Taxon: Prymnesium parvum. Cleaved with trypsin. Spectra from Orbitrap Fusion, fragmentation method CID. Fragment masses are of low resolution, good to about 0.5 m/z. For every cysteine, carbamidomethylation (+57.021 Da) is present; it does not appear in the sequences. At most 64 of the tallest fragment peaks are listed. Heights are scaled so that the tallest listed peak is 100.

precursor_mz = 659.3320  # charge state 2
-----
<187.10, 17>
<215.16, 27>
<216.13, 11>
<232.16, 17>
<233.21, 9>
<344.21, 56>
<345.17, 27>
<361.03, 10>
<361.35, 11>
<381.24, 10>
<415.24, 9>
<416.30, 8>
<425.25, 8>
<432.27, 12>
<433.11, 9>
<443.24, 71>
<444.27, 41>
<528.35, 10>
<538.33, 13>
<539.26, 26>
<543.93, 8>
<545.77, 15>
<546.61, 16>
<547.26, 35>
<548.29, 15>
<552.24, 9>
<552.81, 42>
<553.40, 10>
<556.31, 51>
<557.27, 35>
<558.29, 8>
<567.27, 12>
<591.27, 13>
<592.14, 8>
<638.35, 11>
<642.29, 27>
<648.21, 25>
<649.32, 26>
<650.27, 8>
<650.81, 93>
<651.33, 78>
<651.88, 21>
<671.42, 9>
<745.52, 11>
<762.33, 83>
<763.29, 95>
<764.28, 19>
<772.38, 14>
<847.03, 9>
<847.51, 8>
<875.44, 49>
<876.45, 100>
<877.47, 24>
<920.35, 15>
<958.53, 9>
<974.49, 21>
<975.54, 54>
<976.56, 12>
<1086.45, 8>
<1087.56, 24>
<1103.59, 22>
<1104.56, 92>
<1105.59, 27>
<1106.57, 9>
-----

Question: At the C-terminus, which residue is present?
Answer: Arginine, R.

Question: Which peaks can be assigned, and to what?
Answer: 232.16 y2+ | 432.27 y4+ | 547.26 y5+ | 648.21 y6+ | 762.33 y7+ | 875.44 y8+ | 974.49 y9+ | 1103.59 y10+ | 552.24 y10++ | 215.16 b2+ | 344.21 b3+ | 443.24 b4+ | 556.31 b5+ | 425.25 b4-H2O+ | 538.33 b5-H2O+ | 187.10 a2+ | 528.35 a5+ | 415.24 a4+ or y4-NH3+ | 650.81 parent-H2O++ | 548.29 y5+ isotope

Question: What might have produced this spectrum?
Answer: TIEVINTDAEGR, 99%

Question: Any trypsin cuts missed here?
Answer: No missed sites.

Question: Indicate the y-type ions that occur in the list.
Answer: y2, y4, y5, y6, y7, y8, y9 and y10.

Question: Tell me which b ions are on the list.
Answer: b2, b3, b4 and b5.

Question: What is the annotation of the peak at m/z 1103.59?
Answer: That's y10+ at m/z 1103.59, in other words the last 10 residues (EVINTDAEGR), charge 1+.